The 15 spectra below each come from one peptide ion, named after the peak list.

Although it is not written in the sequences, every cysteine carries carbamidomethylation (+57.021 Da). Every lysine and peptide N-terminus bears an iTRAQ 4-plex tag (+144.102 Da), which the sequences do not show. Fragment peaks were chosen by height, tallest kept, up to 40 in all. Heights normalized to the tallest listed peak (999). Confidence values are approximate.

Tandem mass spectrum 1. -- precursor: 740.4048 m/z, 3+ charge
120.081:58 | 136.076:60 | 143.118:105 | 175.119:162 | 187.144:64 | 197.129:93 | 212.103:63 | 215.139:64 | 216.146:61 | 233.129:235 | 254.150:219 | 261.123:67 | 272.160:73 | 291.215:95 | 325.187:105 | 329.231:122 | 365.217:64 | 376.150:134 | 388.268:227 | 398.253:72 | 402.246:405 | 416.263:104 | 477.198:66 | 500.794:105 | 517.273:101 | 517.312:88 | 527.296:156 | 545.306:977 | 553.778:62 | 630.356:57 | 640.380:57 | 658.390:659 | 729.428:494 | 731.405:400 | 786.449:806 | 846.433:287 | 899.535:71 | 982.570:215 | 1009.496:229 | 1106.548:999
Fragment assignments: y1 at 175.119; y3 at 402.246; y4 at 517.273; y5 at 630.356; y6 at 731.405; y7 at 846.433; y8 at 1009.496; y9 at 1106.548; y9++ at 553.778; b1 at 216.146; b2 at 329.231; b3 at 416.263; b4 at 545.306; b5 at 658.390; b6 at 729.428; b7 at 786.449; b8 at 899.535; b3-H2O at 398.253; b4-H2O at 527.296; b5-H2O at 640.380; b9-H2O at 982.570; a3 at 388.268; a4 at 517.312; int. IT-CO at 187.144; int. IT-H2O at 197.129; int. IT at 215.139; int. PY-CO at 233.129; int. GIT-H2O at 254.150; int. PY at 261.123; int. GIT at 272.160; int. PYD at 376.150; int. PYDT at 477.198; imm Y at 136.076
First choice: ALSEIAGITLPYDTLDQVR, probability 99%

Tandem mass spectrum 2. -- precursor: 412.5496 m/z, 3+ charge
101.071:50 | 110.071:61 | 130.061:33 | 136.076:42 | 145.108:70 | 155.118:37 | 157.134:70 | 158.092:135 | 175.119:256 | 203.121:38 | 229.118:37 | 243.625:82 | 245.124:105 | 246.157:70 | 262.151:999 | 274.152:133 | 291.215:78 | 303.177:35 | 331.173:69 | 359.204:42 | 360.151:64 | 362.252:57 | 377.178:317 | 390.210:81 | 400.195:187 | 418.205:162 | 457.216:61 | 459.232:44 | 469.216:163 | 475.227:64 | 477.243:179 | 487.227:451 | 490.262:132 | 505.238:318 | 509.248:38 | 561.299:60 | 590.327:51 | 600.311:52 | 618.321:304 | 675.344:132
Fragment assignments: y1 at 175.119; y2 at 262.151; y3 at 377.178; y4 at 490.262; y5 at 561.299; b1 at 274.152; b2 at 331.173; b3 at 418.205; b4 at 505.238; b5 at 618.321; b6 at 675.344; y1-NH3 at 158.092; y2-NH3 at 245.124; y3-NH3 at 360.151; b3-H2O at 400.195; b4-H2O at 487.227; b5-H2O at 600.311; a1 at 246.157; a2 at 303.177; a3 at 390.210; a4 at 477.243; a5 at 590.327; int. ID at 229.118; cleaved tag at 145.108
First choice: EGSSIGAIDSR, probability 99%

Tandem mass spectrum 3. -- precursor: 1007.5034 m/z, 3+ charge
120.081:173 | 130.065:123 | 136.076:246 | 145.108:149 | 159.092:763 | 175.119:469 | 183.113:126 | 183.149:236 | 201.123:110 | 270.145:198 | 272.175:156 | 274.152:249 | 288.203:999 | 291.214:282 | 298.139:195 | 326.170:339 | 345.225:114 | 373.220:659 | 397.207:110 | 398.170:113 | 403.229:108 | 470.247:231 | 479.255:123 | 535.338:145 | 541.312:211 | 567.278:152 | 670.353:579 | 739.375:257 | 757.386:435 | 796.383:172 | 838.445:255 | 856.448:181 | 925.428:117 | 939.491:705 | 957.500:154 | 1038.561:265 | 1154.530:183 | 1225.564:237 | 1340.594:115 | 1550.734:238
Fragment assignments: y1 at 175.119; y2 at 288.203; y3 at 403.229; y6 at 796.383; y7 at 925.428; y9 at 1154.530; y10 at 1225.564; y11 at 1340.594; y13 at 1550.734; b1 at 274.152; b2 at 373.220; b4 at 541.312; b5 at 670.353; b6 at 757.386; b7 at 856.448; b8 at 957.500; b6-H2O at 739.375; b7-H2O at 838.445; b8-H2O at 939.491; b9-H2O at 1038.561; a2 at 345.225; int. VT-H2O at 183.113; int. VT at 201.123; int. PAE at 298.139; int. IDP at 326.170; int. VPAE at 397.207; imm Y at 136.076; imm W at 159.092; cleaved tag at 145.108
First choice: EVPAESVTVWIDPLDATQEYTEDLR, probability 99%

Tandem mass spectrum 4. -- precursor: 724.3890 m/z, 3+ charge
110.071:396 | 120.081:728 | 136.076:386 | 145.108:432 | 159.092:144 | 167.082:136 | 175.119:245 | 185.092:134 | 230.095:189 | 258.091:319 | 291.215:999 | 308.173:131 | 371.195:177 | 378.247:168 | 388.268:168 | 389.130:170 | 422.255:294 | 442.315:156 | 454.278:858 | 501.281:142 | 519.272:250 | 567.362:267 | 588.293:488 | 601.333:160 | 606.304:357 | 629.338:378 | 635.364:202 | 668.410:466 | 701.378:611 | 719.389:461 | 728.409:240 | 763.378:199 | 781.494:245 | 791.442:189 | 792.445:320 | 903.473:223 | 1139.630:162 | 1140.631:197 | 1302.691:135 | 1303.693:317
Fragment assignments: y1 at 291.215; y2 at 454.278; y3 at 567.362; y4 at 668.410; y5 at 781.494; b3 at 519.272; b4 at 606.304; b5 at 719.389; b7 at 903.473; b4-H2O at 588.293; b5-H2O at 701.378; int. PS-H2O at 167.082; int. PS at 185.092; int. PC-CO at 230.095; int. PC at 258.091; int. PCM at 389.130; imm Y at 136.076; cleaved tag at 145.108
First choice: CTISLPSPCMVITIYK, probability 99%

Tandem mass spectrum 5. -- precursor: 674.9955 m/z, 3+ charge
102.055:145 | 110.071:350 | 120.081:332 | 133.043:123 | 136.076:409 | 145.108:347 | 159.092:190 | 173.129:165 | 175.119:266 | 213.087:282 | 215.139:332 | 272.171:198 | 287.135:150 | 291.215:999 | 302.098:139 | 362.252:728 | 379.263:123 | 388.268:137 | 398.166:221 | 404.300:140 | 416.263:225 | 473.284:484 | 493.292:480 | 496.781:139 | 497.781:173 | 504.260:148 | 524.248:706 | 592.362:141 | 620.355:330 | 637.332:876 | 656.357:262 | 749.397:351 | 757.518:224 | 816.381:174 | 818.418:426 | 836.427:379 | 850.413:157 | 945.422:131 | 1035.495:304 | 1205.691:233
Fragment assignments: y1 at 291.215; y2 at 362.252; y3 at 493.292; y4 at 656.357; y5 at 816.381; y6 at 945.422; b3 at 416.263; b4 at 473.284; b5 at 620.355; b6 at 749.397; b7 at 836.427; b7-H2O at 818.418; a3 at 388.268; a5 at 592.362; imm E at 102.055; imm F at 120.081; imm C(cam) at 133.043; imm Y at 136.076; cleaved tag at 145.108
First choice: ATVGFESLEECYMAK, probability 99%

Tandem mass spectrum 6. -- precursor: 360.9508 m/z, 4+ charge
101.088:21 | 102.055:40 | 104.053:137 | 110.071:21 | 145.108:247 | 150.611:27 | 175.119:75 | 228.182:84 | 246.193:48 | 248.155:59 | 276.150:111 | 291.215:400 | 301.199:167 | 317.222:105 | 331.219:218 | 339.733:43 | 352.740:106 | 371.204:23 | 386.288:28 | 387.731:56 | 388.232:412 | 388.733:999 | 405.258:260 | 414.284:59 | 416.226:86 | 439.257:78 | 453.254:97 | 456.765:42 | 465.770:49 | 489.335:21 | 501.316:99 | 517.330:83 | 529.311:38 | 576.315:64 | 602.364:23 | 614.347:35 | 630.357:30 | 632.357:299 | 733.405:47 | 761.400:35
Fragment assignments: y1 at 291.215; y2 at 405.258; b1 at 276.150; b3++ at 331.219; b4++ at 388.733; b5++ at 453.254; y2-NH3 at 388.232; a1 at 248.155; int. LK at 386.288; int. LKD at 501.316; int. LKDE at 630.357; imm E at 102.055; imm M at 104.053; cleaved tag at 145.108
First choice: MLKDEMNK, probability 90%

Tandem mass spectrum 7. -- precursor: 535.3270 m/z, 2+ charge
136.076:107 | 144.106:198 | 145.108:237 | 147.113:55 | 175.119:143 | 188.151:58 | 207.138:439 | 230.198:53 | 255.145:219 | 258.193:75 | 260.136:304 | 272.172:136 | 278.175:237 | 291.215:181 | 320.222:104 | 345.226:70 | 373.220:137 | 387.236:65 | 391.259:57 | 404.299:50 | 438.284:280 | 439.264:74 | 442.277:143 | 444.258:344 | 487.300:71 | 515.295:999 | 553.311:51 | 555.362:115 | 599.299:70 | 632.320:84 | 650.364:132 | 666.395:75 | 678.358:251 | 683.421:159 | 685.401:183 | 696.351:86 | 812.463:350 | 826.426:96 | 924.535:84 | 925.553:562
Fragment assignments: y1 at 175.119; y2 at 272.172; y4 at 442.277; y5 at 555.362; y6 at 683.421; y7 at 812.463; b1 at 258.193; b2 at 387.236; b3 at 515.295; b5 at 685.401; y2-NH3 at 255.145; y6-NH3 at 666.395; a1 at 230.198; a3 at 487.300; cleaved tag at 145.108
First choice: LEQLGIPR, probability 99%

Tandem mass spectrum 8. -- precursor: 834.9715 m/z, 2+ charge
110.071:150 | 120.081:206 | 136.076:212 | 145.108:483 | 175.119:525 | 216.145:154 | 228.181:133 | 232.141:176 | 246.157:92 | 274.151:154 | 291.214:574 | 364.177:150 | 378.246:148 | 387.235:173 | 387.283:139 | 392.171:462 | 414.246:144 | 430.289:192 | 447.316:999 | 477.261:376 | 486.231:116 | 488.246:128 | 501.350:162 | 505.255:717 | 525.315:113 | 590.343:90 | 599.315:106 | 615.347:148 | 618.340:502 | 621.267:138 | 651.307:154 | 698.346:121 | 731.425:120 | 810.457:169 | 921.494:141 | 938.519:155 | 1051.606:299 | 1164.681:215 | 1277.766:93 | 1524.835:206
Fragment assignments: y1 at 175.119; y2 at 447.316; y5 at 810.457; y6 at 938.519; y7 at 1051.606; y8 at 1164.681; y9 at 1277.766; b1 at 232.141; b2 at 392.171; b3 at 505.255; b4 at 618.340; b5 at 731.425; y2-NH3 at 430.289; y6-NH3 at 921.494; a2 at 364.177; a3 at 477.261; a4 at 590.343; imm F at 120.081; cleaved tag at 145.108
First choice: SCLLLQFTDKR, probability 99%

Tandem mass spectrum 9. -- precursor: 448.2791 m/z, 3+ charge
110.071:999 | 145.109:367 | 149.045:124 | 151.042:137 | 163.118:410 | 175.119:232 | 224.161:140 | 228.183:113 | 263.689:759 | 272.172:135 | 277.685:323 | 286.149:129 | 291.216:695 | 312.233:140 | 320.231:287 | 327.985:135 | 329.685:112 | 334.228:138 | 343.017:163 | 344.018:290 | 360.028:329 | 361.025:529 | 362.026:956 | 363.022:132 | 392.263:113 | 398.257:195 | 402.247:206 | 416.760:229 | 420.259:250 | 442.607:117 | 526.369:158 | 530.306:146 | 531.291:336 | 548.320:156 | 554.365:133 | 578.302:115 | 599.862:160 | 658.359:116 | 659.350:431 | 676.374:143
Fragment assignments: y1 at 291.216; y2 at 420.259; y3 at 548.320; y4 at 676.374; b2 at 554.365; b2++ at 277.685; b3++ at 334.228; b4++ at 398.257; y2-H2O at 402.247; y3-H2O at 530.306; y3-NH3 at 531.291; y4-H2O at 658.359; y4-NH3 at 659.350; y4-H2O++ at 329.685; a2 at 526.369; p-NH3+++ at 442.607; imm H at 110.071; cleaved tag at 145.109
First choice: KHLQQEK, probability 99%

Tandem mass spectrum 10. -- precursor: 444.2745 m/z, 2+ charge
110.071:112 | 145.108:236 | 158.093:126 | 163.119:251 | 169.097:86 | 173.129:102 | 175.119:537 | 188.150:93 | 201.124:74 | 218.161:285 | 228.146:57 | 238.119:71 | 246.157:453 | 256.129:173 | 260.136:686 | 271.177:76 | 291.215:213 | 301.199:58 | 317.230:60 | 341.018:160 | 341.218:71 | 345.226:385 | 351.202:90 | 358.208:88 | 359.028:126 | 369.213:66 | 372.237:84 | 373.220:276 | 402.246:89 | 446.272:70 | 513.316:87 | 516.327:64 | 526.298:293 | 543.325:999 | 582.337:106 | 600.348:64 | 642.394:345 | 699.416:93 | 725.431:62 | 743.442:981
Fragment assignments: y1 at 175.119; y4 at 446.272; y5 at 543.325; y6 at 642.394; b1 at 246.157; b2 at 345.226; b4 at 513.316; b5 at 600.348; y1-NH3 at 158.093; y2-NH3 at 271.177; y3-NH3 at 358.208; y5-NH3 at 526.298; b5-H2O at 582.337; a1 at 218.161; a2 at 317.230; int. PA at 169.097; int. SI-CO at 173.129; int. SI at 201.124; int. PAS-H2O at 238.119; int. PAS at 256.129; int. PASI at 369.213; cleaved tag at 145.108
First choice: TVPASIR, probability 99%

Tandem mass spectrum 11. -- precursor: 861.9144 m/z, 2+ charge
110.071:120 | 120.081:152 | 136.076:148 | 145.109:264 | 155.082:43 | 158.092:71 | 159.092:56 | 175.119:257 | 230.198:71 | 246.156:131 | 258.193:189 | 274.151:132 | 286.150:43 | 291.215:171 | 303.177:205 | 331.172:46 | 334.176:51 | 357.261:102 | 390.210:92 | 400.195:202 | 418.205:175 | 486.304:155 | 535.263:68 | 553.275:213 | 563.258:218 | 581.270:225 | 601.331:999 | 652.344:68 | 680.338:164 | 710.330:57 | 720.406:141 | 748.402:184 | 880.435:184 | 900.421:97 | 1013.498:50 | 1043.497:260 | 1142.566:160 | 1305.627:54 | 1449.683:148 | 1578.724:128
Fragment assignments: y1 at 175.119; y2 at 246.156; y3 at 303.177; y5 at 563.258; y6 at 710.330; y8 at 880.435; y9 at 1043.497; y10 at 1142.566; y11 at 1305.627; y13 at 1449.683; b1 at 274.151; b2 at 331.172; b3 at 418.205; b4 at 581.270; b5 at 680.338; b7 at 900.421; b8 at 1013.498; y1-NH3 at 158.092; y3-NH3 at 286.150; b3-H2O at 400.195; a3 at 390.210; a4 at 553.275; a5 at 652.344; int. YGL at 334.176; imm F at 120.081; imm Y at 136.076; cleaved tag at 145.109
First choice: EGSYVYGLFMEGAR, probability 99%

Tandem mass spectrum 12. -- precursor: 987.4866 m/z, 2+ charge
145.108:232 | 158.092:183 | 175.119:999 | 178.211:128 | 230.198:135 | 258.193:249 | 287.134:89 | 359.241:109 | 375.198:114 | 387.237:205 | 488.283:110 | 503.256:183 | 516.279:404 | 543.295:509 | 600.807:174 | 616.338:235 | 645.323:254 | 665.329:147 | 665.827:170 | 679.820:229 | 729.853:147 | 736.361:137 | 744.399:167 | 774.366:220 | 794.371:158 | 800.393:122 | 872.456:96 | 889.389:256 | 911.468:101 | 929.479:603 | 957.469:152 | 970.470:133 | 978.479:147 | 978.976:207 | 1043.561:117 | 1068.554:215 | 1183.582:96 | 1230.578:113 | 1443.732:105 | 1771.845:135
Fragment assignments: y1 at 175.119; y3 at 375.198; y4 at 503.256; y5 at 616.338; y6 at 744.399; y7 at 872.456; y8 at 929.479; y9++ at 543.295; y10++ at 600.807; y11++ at 665.329; y12++ at 729.853; y13++ at 794.371; b1 at 258.193; b2 at 387.237; b3 at 516.279; b4 at 645.323; b5 at 774.366; b6 at 889.389; b9 at 1230.578; b10++ at 679.820; b11++ at 736.361; b12++ at 800.393; y1-NH3 at 158.092; y2-NH3 at 287.134; y8-H2O at 911.468; y9-NH3 at 1068.554; y10-NH3 at 1183.582; a1 at 230.198; a2 at 359.241; a3 at 488.283; p-H2O++ at 978.479; p-NH3++ at 978.976; cleaved tag at 145.108; y11++ iso1 at 665.827
First choice: LEEEEDRGQQLQAER, probability 99%

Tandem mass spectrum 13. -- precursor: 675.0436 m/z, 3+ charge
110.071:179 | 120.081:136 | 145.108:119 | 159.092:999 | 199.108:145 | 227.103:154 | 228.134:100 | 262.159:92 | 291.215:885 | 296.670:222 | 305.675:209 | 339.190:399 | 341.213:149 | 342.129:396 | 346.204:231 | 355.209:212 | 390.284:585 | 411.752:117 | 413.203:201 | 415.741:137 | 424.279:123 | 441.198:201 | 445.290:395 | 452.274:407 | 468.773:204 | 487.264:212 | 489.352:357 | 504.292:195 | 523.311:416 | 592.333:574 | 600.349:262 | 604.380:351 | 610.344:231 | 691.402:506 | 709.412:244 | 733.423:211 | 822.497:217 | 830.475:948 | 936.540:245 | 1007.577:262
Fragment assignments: y1 at 291.215; y2 at 390.284; y3 at 489.352; y4 at 604.380; y5 at 733.423; y6 at 830.475; y6++ at 415.741; b2 at 339.190; b3 at 452.274; b4 at 523.311; b4++ at 262.159; b5 at 610.344; b5++ at 305.675; b6 at 709.412; b6++ at 355.209; b7 at 822.497; b7++ at 411.752; b8 at 936.540; b8++ at 468.773; b9 at 1007.577; b9++ at 504.292; b5-H2O at 592.333; b5-H2O++ at 296.670; b6-H2O at 691.402; b6-H2O++ at 346.204; a3 at 424.279; int. PE-CO at 199.108; int. PE at 227.103; int. LN at 228.134; int. PED at 342.129; int. PEDV at 441.198; imm H at 110.071; imm W at 159.092; cleaved tag at 145.108
First choice: GHIASVLNAWPEDVVK, probability 99%

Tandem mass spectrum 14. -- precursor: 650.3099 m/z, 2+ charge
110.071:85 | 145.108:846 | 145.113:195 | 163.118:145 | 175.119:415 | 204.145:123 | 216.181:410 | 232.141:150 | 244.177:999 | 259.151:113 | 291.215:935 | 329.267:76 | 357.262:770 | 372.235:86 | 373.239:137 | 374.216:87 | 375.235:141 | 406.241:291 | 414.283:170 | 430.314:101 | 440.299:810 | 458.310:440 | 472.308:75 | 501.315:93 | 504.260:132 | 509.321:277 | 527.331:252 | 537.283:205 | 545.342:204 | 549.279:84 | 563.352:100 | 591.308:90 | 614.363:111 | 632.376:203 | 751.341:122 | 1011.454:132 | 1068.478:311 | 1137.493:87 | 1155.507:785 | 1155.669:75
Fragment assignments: y1 at 175.119; y3 at 375.235; y5 at 591.308; y6 at 751.341; y8 at 1011.454; y9 at 1068.478; b1 at 232.141; b4 at 549.279; a1 at 204.145; cleaved tag at 145.108
First choice: SGPYCSESIR, probability 90%

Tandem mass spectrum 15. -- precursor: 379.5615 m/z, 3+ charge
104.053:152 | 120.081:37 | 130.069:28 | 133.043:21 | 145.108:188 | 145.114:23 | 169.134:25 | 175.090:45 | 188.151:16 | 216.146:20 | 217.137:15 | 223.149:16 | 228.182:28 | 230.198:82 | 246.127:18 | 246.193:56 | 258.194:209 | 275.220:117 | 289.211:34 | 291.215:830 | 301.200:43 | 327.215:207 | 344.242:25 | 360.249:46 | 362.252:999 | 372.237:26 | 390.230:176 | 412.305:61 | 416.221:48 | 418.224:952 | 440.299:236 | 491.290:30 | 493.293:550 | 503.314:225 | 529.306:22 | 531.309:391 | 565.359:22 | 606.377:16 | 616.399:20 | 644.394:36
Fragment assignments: y1 at 291.215; y2 at 362.252; y3 at 493.293; y4 at 606.377; b1 at 258.194; b2 at 418.224; b3 at 531.309; b4 at 644.394; y2-H2O at 344.242; a1 at 230.198; a2 at 390.230; a3 at 503.314; a4 at 616.399; imm M at 104.053; imm C(cam) at 133.043; cleaved tag at 145.108
First choice: LCLIMAK, probability 90%

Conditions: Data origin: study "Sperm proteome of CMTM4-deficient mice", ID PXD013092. In terms of species, the sample is from Mus musculus. Recorded for this sample: material: sperm; itraq mix: Cmtm4 knockout and wild type. The peptides come from proteins digested with trypsin. Instrument = Q Exactive.